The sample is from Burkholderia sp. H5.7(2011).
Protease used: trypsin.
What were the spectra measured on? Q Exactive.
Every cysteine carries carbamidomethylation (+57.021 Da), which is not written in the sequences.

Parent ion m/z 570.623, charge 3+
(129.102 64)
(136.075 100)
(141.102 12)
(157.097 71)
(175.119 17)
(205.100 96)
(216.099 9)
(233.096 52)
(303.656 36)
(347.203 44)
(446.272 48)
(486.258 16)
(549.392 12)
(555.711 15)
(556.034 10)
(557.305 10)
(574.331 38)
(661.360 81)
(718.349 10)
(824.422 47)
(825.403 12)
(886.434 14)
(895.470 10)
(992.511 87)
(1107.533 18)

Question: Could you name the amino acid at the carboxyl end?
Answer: Residue: arginine (R).

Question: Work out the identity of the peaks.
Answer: {"175.119": "y1", "347.203": "y3", "446.272": "y4", "574.331": "y5", "661.360": "y6", "824.422": "y7", "895.470": "y8", "992.511": "y9", "1107.533": "y10", "233.096": "b2", "718.349": "b6", "886.434": "b8", "557.305": "y5-NH3", "205.100": "a2", "216.099": "int SQ", "486.258": "int IEKD", "136.075": "Y immonium"}

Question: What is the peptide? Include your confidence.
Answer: TMIEKDPAYSQVTAR
Est. probability: 0.99

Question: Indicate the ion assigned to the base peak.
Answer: The ion Y immonium accounts for m/z 136.075: the immonium ion of tyrosine.

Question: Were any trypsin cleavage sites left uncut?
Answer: 1 missed: after K5.